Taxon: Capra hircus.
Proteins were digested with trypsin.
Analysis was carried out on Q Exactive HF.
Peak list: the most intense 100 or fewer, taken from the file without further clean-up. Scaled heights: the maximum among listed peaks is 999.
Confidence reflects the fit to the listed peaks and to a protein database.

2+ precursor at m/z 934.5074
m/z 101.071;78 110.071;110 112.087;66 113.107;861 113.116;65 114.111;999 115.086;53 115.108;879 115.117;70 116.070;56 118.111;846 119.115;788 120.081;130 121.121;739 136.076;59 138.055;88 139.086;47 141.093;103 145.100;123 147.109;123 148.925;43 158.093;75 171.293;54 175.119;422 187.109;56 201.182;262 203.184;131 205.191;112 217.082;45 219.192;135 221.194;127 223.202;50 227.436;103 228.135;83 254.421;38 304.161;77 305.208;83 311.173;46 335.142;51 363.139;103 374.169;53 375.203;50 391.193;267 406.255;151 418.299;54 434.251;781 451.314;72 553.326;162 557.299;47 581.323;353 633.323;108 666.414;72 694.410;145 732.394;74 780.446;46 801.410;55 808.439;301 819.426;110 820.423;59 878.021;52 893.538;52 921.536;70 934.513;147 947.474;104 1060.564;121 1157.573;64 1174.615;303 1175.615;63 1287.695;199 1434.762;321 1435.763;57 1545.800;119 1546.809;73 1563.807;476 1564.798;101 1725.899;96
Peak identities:
- 101.071: Imm-Q
- 112.087: Imm-R-NH3
- 113.107: tag reporter
- 113.116: tag reporter
- 114.111: tag reporter
- 115.108: tag reporter
- 115.117: tag reporter
- 118.111: tag reporter
- 119.115: tag reporter
- 121.121: tag reporter
- 158.093: y1-NH3
- 175.119: y1
- 187.109: int. SV
- 217.082: int. ES
- 228.135: int. IN
- 304.161: y2
- 374.169: y3-NH3
- 375.203: int. FIN
- 391.193: y3
- 406.255: a1
- 434.251: b1
- 553.326: a2
- 581.323: b2
- 633.323: y5
- 666.414: a3
- 694.410: b3
- 732.394: y6
- 801.410: y7-H2O
- 808.439: b4
- 819.426: y7
- 820.423: y7 iso1
- 893.538: a5
- 921.536: b5
- 934.513: parent++
- 947.474: y8
- 1060.564: y9
- 1157.573: y10-NH3
- 1174.615: y10
- 1175.615: y10 iso1
- 1287.695: y11
- 1434.762: y12
- 1435.763: y12 iso1
Candidate sequences:
#1 [iTRAQ8plex]-EFINLQSVLESER [0.99]
Formula: C75[13C]7H134N21[15N]O27
Monoisotopic mass: 1866.9994 Da
Precursor error: +0.5 ppm
Intensity explained: 76%
Backbone bonds with an ion: 11 of 12
Neutral mass: 1867.000 Da
Stretches of unproven order: L9-E10